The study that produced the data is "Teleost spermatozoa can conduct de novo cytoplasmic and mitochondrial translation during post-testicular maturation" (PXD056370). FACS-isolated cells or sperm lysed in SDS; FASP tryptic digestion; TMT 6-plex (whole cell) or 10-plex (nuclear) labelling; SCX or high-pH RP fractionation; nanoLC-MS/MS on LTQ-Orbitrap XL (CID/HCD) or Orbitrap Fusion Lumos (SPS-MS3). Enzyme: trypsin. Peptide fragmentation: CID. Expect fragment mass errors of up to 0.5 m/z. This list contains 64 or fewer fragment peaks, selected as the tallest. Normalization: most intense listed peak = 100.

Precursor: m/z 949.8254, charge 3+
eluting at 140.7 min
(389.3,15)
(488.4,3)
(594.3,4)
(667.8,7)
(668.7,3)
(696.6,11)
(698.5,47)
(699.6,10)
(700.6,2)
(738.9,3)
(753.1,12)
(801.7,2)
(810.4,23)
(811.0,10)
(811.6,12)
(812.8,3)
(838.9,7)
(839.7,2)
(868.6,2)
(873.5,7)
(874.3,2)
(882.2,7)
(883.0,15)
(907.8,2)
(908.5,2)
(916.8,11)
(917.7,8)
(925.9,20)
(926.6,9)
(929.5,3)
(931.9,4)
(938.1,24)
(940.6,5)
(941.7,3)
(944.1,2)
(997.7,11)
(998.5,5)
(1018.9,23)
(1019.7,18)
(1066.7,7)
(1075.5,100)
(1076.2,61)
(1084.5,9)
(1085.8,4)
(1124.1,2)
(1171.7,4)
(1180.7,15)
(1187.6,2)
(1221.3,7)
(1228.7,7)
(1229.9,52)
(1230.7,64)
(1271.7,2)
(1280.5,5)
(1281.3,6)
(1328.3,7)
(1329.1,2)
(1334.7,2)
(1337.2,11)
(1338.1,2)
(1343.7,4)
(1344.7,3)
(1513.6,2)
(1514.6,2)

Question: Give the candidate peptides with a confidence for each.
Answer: (tmt)-AAFSHDLSEFGLDGSSGELPLVTIR 99%

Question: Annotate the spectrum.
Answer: y3 = 389.3; y4 = 488.4; b9²⁺ = 594.3; b10²⁺ = 667.8; b11²⁺ = 696.6; y6 = 698.5; y6 isotope = 699.6; b12²⁺ = 753.1; b13²⁺ = 810.4; y7 = 811.6; y7 isotope = 812.8; b14²⁺ = 838.9; b15-H2O²⁺ = 873.5; b16-H2O²⁺ = 916.8; b16²⁺ = 925.9; y8 = 940.6; y8 isotope = 941.7; y9 = 997.7; y9 isotope = 998.5; b18²⁺ = 1018.9; b19²⁺ = 1075.5; y10 = 1084.5; b20²⁺ = 1124.1; y11 = 1171.7; b21²⁺ = 1180.7; b9 = 1187.6; b22-H2O²⁺ = 1221.3; y12 = 1228.7; b22²⁺ or y23-H2O²⁺ = 1229.9; b24-H2O²⁺ = 1328.3; b10 = 1334.7; b24²⁺ = 1337.2; y13 = 1343.7; y13 isotope = 1344.7